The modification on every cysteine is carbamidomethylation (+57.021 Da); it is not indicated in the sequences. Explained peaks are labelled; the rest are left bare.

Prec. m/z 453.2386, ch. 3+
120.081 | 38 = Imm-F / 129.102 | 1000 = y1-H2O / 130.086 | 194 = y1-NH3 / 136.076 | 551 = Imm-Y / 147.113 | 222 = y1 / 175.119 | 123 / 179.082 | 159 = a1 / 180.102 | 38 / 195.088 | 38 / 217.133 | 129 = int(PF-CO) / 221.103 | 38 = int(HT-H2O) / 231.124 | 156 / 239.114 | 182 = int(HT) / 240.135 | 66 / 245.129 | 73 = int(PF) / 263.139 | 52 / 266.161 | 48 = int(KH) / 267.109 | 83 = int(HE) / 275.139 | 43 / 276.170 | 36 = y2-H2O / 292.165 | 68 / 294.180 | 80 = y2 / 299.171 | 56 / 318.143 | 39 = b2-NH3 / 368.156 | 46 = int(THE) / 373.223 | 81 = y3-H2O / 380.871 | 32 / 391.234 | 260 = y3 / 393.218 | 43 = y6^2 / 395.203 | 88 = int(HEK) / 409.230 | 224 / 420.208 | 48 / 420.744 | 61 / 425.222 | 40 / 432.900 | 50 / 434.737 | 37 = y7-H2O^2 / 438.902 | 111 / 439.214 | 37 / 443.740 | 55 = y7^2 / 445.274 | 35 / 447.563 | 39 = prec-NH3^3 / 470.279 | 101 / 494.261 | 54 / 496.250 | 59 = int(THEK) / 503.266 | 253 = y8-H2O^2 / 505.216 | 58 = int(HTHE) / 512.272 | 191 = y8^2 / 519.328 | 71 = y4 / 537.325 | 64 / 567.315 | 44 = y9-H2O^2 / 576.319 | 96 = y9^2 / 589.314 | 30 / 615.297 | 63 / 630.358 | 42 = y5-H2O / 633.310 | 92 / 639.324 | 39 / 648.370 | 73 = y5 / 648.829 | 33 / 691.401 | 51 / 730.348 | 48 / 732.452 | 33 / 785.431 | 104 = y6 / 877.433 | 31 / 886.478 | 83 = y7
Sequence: [+43.0058]-YKHTHEKPFK
Assignment confidence: very high
PTMs: carbamylation on the N-terminus; Precursor mass error: +0.1 ppm; Share of listed intensity explained: 71%; Backbone bonds with an ion: 9 of 9; Measured neutral mass: 1356.694 Da

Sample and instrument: The sample derives from Homo sapiens. Conditions of this sample: clinical group: histologically normal; time: adult; material: natural killer cells; extract: basic reversed-phase peptide fractionation; method: basic reversed-phase fractionation, LTQ Orbitrap Elite; fraction: 21. Proteolysis was carried out with trypsin. Precursors were fragmented using HCD.